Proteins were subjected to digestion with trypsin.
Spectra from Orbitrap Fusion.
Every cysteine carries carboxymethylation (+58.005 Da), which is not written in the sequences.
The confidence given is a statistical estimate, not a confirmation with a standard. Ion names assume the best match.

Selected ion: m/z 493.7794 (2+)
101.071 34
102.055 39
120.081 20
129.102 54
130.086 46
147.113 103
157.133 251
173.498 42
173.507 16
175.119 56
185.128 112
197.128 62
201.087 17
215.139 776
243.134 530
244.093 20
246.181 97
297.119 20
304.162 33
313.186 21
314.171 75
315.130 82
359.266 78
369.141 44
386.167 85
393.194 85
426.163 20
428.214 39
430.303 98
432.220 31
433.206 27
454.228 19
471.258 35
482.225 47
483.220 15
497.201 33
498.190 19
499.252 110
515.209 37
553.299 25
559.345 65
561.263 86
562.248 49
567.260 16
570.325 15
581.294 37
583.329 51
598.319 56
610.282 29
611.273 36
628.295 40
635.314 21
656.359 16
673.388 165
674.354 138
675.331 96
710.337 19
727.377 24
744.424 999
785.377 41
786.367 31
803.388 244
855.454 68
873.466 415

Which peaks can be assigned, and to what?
{"147.113": "y1", "246.181": "y2", "359.266": "y3", "430.303": "y4", "559.345": "y5", "673.388": "y6", "744.424": "y7", "873.466": "y8", "243.134": "b2", "314.171": "b3", "428.214": "b4", "628.295": "b6", "129.102": "y1-H2O", "130.086": "y1-NH3", "656.359": "y6-NH3", "855.454": "y8-H2O", "610.282": "b6-H2O", "611.273": "b6-NH3", "215.139": "a2", "157.133": "int. AL-CO", "185.128": "int. AL", "201.087": "int. EA", "244.093": "int. NE", "297.119": "int. EAN-H2O", "315.130": "int. EAN", "386.167": "int. ANEA", "102.055": "imm(E)"}

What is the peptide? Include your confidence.
IEANEALVK (very high, 99%)

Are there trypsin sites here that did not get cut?
Missed sites: 0.

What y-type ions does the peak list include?
y1, y2, y3, y4, y5, y6, y7 and y8.